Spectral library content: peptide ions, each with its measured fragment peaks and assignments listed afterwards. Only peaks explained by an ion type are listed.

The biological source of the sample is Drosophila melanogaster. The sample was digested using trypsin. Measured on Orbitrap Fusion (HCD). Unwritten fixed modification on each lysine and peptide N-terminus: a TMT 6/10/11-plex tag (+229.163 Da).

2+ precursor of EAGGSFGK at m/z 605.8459
230.171 100 intact tag
331.218 28 a1
359.213 49 b1
376.276 21 y1
402.255 9 a2
430.251 19 b2
433.298 24 y2
487.273 11 b3
516.299 2 a4
544.294 11 b4
580.367 15 y3
596.842 8 precursor-H2O++
603.332 8 a5
613.315 2 b5-H2O
631.326 20 b5
667.399 9 y4
724.421 10 y5
750.401 8 a6
760.385 2 b6-H2O
778.396 11 b6
781.443 26 y6
835.418 8 b7
852.481 39 y7
Certainty: 99%

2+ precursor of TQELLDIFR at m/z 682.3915
120.081 11 immonium F
157.108 1 y1-H2O
158.092 8 y1-NH3
175.119 38 y1
201.123 2 internal LD-CO
229.118 4 internal LD
230.113 1 internal QE-CO
230.170 27 intact tag
233.164 4 internal IF-CO
258.108 2 internal QE
261.159 3 internal IF
303.222 7 a1
305.160 18 y2-NH3
322.187 7 y2
331.217 14 b1
342.202 4 internal LLD
371.192 2 internal QEL
418.244 4 y3-NH3
431.281 3 a2
435.270 78 y3
441.265 2 b2-H2O
459.276 10 b2
471.244 1 internal ELLD
533.271 4 y4-NH3
550.297 6 y4
560.323 8 a3
588.318 37 b3
663.382 4 y5
673.385 4 precursor-H2O++
673.409 3 a4
673.885 4 precursor-NH3++
701.402 31 b4
776.466 14 y6
786.491 2 a5
814.486 12 b5
887.500 1 y7-H2O
905.508 8 y7
911.503 3 b6-H2O
912.486 2 b6-NH3
929.513 100 b6
1014.602 2 a7
1015.555 2 y8-H2O
1016.540 3 y8-NH3
1033.566 10 y8
1042.597 12 b7
Certainty: 99%